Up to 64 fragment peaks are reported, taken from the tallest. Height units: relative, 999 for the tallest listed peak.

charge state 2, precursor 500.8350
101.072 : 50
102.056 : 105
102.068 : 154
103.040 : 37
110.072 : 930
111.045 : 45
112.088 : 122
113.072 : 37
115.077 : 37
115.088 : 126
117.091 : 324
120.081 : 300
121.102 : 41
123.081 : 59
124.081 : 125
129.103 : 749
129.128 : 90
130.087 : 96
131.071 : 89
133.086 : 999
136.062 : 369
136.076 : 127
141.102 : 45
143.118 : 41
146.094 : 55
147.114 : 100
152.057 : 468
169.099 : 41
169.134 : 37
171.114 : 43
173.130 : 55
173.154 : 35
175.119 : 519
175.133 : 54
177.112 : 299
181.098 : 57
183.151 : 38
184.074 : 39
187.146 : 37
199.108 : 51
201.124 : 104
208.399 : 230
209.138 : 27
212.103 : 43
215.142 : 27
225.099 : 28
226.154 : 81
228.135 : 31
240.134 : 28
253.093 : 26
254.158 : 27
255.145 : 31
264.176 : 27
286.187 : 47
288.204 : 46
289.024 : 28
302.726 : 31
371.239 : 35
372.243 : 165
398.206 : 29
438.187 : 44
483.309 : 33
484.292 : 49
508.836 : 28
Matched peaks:
- y(1)+, 175.119
- imm R-NH3, 112.088
- y(2)+, 288.204
- a(2)+, 187.146
- b(2)+, 215.142
Candidates, best first:
1. TLITRKLR - 90%
Molecular formula: C44H85N15O11
Theoretical neutral mass: 999.6553 Da
Precursor error: +0.1 ppm
Backbone bonds with an ion: 3 of 7
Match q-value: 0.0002
Source protein: Uncharacterized protein (NCU05086, Q1K5P5)
Location: 922-929
Taxon: Neurospora crassa

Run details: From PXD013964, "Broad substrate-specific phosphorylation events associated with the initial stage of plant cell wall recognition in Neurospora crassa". Taxonomy: Neurospora crassa. Protein digestion was performed with trypsin. Spectra from Q Exactive.